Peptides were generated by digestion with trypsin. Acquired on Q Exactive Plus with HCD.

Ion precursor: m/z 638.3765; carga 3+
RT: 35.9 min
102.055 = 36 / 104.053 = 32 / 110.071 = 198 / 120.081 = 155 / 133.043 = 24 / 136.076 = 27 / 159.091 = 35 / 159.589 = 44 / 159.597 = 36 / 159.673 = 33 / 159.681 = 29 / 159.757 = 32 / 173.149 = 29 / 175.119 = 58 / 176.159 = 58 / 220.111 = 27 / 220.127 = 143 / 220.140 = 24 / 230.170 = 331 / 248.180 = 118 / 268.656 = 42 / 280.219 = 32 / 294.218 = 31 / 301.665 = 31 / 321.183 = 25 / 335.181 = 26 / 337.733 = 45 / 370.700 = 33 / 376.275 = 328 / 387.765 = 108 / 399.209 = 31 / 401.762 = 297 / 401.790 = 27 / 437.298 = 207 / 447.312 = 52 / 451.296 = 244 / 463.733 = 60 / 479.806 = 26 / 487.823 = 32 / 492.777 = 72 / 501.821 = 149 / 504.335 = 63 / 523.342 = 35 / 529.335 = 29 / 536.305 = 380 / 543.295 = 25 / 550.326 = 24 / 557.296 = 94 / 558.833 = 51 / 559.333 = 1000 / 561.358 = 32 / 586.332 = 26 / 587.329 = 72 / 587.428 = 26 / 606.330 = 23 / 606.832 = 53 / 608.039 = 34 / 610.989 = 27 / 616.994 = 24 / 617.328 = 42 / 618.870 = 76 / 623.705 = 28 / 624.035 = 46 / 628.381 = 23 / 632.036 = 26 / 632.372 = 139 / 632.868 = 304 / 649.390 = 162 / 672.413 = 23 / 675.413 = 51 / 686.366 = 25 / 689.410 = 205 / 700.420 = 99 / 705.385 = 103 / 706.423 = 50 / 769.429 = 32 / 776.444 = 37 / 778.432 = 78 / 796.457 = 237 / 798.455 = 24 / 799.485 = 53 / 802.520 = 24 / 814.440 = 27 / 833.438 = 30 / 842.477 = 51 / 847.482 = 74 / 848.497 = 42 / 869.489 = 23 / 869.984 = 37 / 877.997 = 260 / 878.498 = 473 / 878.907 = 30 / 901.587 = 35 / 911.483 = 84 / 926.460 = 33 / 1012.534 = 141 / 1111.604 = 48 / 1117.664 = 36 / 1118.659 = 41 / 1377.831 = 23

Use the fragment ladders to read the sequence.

Precursor (3+) at m/z 638.3765: neutral mass 1912.108 Da.

y ladder (C-terminus first), start = water + proton (19.018):
y1 376.275: +357.257 = K(+229.16)
y2 536.305: +160.030 = C(+57.02)
y3 649.390: +113.085 = L/I
y4 796.457: +147.067 = F
y5 911.483: +115.026 = D
y6 1012.534: +101.051 = T
y7 1111.604: +99.070 = V
From the final y ion to the whole peptide (MH+): 801.51 = a stretch of undetermined residues

The b-ion series, read from the N-terminus, with a start of 1.007 (one proton):
b1 587.428: +586.421 = K(+229.16) with the terminal +229.16
b3 802.520: +215.092 = a gap consistent with N + T, or Q + S
b4 901.587: +99.067 = V
b6 1117.664: +216.077 = a gap consistent with D + T, or E + S

So far the sequence reads (tmt)-K(tmt){215.092}VTDFLC(cam)K(tmt), with masses in place of the unread parts. Read L as L or I.

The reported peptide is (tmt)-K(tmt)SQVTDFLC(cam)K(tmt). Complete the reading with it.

Gap 215.092 -> SQ (215.091)
Peptide mass: 1912.106 Da (calculated).

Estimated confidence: 0.99
Explained peaks: {"immonium F": 120.081, "immonium C(cam)": 133.043, "cleaved tag": 230.170, "y2++": 268.656, "b1++": 294.218, "b2++": 337.733, "y1": 376.275, "b3++": 401.762, "b4++": 451.296, "b5++": 501.821, "y2": 536.305, "b6-H2O++": 550.326, "b6++": 559.333, "b1": 587.428, "prec-H2O+++": 632.372, "b7++": 632.868, "y3": 649.390, "b8++": 689.410, "b9++": 769.429, "y4": 796.457, "b3": 802.520, "b4": 901.587, "y5": 911.483, "y6": 1012.534, "y7": 1111.604, "b6": 1117.664, "b6 isotope": 1118.659}